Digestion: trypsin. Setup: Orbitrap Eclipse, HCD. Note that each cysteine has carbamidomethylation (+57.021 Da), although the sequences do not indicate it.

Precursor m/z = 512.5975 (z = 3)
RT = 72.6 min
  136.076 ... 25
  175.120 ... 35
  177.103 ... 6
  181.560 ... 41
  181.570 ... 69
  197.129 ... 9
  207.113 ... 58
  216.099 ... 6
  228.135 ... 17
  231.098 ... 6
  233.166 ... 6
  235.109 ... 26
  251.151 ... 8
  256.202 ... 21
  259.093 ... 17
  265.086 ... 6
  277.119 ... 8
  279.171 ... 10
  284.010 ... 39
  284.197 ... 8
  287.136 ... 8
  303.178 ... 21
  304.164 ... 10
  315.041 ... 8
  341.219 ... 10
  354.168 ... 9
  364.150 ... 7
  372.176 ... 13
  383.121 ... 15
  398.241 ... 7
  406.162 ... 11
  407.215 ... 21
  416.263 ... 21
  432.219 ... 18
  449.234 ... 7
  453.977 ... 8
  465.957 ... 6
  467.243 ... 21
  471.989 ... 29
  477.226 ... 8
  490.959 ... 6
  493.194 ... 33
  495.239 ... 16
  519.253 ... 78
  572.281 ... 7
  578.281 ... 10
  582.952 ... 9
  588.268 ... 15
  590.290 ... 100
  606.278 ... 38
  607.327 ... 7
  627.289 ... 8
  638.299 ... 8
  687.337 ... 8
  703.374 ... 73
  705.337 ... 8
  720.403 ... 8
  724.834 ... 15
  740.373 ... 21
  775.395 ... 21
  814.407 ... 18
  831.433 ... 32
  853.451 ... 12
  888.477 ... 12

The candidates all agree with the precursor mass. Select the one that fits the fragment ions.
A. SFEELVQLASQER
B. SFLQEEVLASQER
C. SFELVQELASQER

The peptide is SFEELVQLASQER (A). Number of matched b and y ions: 11 for A, 7 for B and 9 for C.

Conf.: 0.99
Fragment ions: 175.120 y1, 207.113 a2, 216.099 internal SQ, 228.135 internal VQ, 231.098 internal EE-28, 235.109 b2, 259.093 internal EE, 277.119 internal FE, 287.136 y2-17, 304.164 y2, 341.219 internal LVQ, 354.168 internal EEL-18, 364.150 b3, 372.176 internal EEL, 406.162 internal FEE, 407.215 y7-18(2+), 432.219 y3, 493.194 b4, 519.253 y4, 572.281 y5-18, 578.281 a5, 588.268 b5-18, 590.290 y5, 606.278 b5, 687.337 b6-18, 703.374 y6, 814.407 y7-17, 831.433 y7